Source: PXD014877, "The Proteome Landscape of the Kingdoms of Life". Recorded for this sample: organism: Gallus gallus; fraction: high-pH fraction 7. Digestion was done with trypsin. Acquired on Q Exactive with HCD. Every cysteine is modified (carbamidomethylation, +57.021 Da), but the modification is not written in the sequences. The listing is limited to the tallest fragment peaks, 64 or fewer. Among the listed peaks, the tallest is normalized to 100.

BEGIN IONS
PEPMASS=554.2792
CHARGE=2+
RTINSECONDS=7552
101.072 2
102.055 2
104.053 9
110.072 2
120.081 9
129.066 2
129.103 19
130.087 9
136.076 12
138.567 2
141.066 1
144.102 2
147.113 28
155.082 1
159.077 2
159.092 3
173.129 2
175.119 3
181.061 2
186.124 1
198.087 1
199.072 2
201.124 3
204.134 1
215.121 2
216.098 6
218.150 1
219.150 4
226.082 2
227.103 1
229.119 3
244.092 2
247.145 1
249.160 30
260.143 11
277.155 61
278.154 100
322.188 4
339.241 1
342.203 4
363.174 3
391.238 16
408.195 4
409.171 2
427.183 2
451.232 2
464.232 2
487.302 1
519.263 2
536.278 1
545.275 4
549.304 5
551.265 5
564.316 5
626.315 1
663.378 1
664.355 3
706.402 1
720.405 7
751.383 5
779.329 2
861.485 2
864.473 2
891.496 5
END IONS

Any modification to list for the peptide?
Modifications to report: none.

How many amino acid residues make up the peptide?
Residues: 9.

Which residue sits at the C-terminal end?
Lysine, symbol K.

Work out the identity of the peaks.
147.113 y1 +K; 278.154 y2 +M; 464.232 y3 +W; 551.265 y4 +S; 664.355 y5 +L; 751.383 y6 +S; 864.473 y7 +L; 244.092 b2 +QD; 129.103 y1-H2O; 130.087 y1-NH3; 260.143 y2-H2O; 226.082 b2-H2O; 427.183 b4-NH3; 626.315 b6-H2O; 101.072 a1; 216.098 a2; 545.275 parent-H2O++; 173.129 int LS-CO; 201.124 int LS; 229.119 int DL; 104.053 imm M; 159.092 imm W

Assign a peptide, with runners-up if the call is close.
QDLSLSWMK, high

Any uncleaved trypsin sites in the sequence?
None present.